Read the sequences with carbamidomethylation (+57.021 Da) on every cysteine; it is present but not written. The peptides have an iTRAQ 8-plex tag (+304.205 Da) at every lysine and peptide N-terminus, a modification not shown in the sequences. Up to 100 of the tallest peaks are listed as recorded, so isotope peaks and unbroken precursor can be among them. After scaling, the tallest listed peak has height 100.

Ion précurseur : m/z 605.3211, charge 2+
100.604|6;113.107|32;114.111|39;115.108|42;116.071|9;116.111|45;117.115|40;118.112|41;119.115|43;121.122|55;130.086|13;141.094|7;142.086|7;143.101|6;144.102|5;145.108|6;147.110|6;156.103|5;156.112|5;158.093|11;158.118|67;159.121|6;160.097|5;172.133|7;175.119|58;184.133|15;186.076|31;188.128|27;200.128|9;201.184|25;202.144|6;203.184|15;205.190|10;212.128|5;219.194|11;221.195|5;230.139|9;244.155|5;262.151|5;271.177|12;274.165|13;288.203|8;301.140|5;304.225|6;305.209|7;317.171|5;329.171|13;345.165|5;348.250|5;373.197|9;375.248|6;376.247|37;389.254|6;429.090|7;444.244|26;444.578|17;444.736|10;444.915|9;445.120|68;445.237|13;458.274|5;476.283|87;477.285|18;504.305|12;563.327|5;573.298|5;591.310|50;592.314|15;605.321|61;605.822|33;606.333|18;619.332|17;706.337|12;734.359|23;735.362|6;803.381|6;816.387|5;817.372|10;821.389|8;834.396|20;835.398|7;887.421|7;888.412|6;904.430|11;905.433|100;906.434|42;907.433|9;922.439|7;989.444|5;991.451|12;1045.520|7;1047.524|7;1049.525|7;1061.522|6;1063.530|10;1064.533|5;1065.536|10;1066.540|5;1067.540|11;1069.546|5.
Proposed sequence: AQDDSTLR (prob. 0.99)
Modifications: only the fixed ones
Calculated monoisotopic mass: 1208.6304 Da
Mass error: -2.3 ppm
Matched intensity: 54%
Cleavages seen: 7 of 7
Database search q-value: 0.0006
Precursor neutral mass: 1208.628 Da
Peak labels: 175.119 y1 | 288.203 y2 | 389.254 y3 | 476.283 y4 | 591.310 y5 | 706.337 y6 | 834.396 y7 | 376.247 b1 | 504.305 b2 | 619.332 b3 | 734.359 b4 | 821.389 b5 | 922.439 b6 | 158.093 y1-NH3 | 271.177 y2-NH3 | 458.274 y4-H2O | 573.298 y5-H2O | 345.165 y6-NH3++ | 816.387 y7-H2O | 817.372 y7-NH3 | 803.381 b5-H2O | 904.430 b6-H2O | 348.250 a1 | 605.321 prec++ | 305.209 whole tag | 113.107 tag reporter | 114.111 tag reporter | 115.108 tag reporter | 116.111 tag reporter | 117.115 tag reporter | 118.112 tag reporter | 119.115 tag reporter | 121.122 tag reporter | 477.285 y4 M+1 | 592.314 y5 M+1 | 605.822 prec++ M+1 | 606.333 prec++ M+2 | 735.362 b4 M+1 | 835.398 y7 M+1

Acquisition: The sample originates from Rattus rattus. Proteolysis was carried out with trypsin. Peptides were fragmented with HCD and the spectra were recorded on LTQ Orbitrap Velos.